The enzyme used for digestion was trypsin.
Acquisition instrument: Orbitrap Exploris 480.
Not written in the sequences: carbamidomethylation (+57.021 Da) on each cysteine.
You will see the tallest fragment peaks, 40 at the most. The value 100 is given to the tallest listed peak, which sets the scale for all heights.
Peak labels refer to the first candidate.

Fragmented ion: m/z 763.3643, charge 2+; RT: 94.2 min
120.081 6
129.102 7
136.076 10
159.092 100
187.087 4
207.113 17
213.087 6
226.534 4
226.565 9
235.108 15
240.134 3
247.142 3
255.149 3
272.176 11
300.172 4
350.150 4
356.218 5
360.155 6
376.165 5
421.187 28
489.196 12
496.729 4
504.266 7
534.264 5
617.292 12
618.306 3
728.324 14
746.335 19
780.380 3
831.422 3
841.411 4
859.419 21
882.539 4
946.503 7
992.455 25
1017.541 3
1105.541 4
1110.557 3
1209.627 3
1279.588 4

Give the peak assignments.
immonium F = 120.081, immonium Y = 136.076, immonium W = 159.092, a2 = 207.113, internal PD = 213.087, b2 = 235.108, internal WL-CO = 272.176, internal WL = 300.172, internal YW = 350.150, internal PDF = 360.155, y3 = 376.165, b3 = 421.187, internal PDFE = 489.196, y8++ = 496.729, y4 = 504.266, b4 = 534.264, internal PDFEK = 617.292, internal PDFEKE = 746.335, y6 = 780.380, y8 = 992.455, y9 = 1105.541, b10 = 1279.588

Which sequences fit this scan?
AYWLPDFEKEID [99%]

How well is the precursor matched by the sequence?
Error +0.3 ppm vs. calculated m/z 763.3641.

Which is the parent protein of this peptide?
Peptide ABC transporter substrate-binding protein (CBS1_06675, A0ABX5QSF3), residues 501 to 512.

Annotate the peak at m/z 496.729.
The peak at m/z 496.729 is the ion y8++, which here means the last 8 residues (PDFEKEID), charge 2+.